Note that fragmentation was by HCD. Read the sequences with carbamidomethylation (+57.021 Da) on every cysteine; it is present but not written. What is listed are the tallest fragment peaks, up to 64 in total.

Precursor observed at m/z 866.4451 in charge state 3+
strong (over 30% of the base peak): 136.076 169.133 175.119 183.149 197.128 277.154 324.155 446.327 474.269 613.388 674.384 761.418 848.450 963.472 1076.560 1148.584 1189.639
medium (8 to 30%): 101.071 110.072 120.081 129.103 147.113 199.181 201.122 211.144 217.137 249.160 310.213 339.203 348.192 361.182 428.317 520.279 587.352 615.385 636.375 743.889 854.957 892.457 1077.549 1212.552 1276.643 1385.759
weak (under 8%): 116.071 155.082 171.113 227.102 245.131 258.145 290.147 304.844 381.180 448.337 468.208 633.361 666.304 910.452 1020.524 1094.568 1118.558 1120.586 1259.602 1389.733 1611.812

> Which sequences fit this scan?
#1 LYAYSFSGPPEPVLLDSSSILADR - very strong, 99%

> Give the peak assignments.
immonium F	120.08
immonium Y	136.08
int GP	155.08
int PV-28	169.13
y1	175.12
int PV	197.13
int SI	201.12
int PE	227.10
a2	249.16
b2	277.15
y2	290.15
int PVL	310.21
int PPE	324.16
b3	348.19
y3	361.18
int GPPE	381.18
y4	474.27
int PPEPV	520.28
y5	587.35
int PPEPVL	633.36
y6	674.38
y7	761.42
y8	848.45
y16^2	854.96
y9	963.47
y10	1076.56
y11	1189.64
b11	1212.55
y13	1385.76

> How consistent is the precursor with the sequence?
With a calculated m/z of 866.4426, the error comes to +2.8 ppm.

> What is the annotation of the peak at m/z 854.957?
m/z 854.957 represents y16^2, namely the last 16 residues (PPEPVLLDSSSILADR), charge 2+.